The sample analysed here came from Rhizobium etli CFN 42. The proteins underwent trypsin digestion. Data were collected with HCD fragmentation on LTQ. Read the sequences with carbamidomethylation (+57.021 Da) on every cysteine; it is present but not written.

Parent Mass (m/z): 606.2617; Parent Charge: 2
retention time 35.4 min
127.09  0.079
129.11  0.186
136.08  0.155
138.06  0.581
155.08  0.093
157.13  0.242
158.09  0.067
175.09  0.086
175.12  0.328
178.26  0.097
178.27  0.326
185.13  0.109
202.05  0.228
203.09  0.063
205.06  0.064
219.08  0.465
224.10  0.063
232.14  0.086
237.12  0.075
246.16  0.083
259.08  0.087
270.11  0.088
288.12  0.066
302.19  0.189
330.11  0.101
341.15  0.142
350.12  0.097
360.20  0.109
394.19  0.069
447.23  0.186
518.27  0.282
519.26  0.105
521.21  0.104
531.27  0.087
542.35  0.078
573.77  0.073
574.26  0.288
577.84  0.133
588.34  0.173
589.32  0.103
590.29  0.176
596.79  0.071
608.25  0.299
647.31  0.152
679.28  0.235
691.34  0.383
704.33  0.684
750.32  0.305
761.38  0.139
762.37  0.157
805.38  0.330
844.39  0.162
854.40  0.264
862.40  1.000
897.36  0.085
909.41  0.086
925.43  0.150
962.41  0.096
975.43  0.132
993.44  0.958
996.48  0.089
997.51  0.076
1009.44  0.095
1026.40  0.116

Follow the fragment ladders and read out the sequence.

Precursor m/z = 606.2617, charge = 2+, neutral mass = 1210.509 Da.

Starting from water plus a proton (19.018), the y series reads from the C-terminus:
y1 175.12: +156.10 = R
y2 232.14: +57.02 = G
y? 360.20: +128.06 = perhaps Q, or A + G (order unknown)
y? 447.23: +87.03 = S
y? 518.27: +71.04 = A
y? 647.31: +129.04 = E
y? 704.33: +57.02 = G
y? 805.38: +101.05 = T
y? 862.40: +57.02 = G
y? 993.44: +131.04 = M
Whole peptide (MH+) minus the last y ion: 218.08 = perhaps A + M(+15.99), or M + S (order unknown)

b series | from N-terminus | start H+ (1.007):
b2 219.08: +218.07 = perhaps A + M(+15.99), or M + S (order unknown)
b3 350.12: +131.04 = M

The steps fix [218.07 Da]MGTGEAS[128.06 Da]GR, where a mass stands for residues that they leave open.

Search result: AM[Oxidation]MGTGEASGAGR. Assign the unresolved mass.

- AM[Oxidation]: calculated 218.073, observed 218.07
- GA: calculated 128.059, observed 128.06
Peptide mass: 1210.507 Da (calculated).

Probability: 99%
Assignments: b2-CH4SO (155.08) | y1-NH3 (158.09) | y1 (175.12) | b2 (219.08) | y2 (232.14) | int TGE-H2O (270.11) | int TGE (288.12) | b3 (350.12) | y4 (360.20) | y9-H2O 2+ (394.19) | y5 (447.23) | y6 (518.27) | prec-CH4SO 2+ (574.26) | y7 (647.31) | y8 (704.33) | y9 (805.38) | y10-H2O (844.39) | y10 (862.40) | y11-H2O (975.43) | y11 (993.44)
Likely also present: AIEM[Oxidation]AASACDR/2 at m/z 605.76, with b2 (185.13) | y4 (521.21) | y5 (608.25) | y6 (679.28) | y7 (750.32) | y8 (897.36) | y9 (1026.40)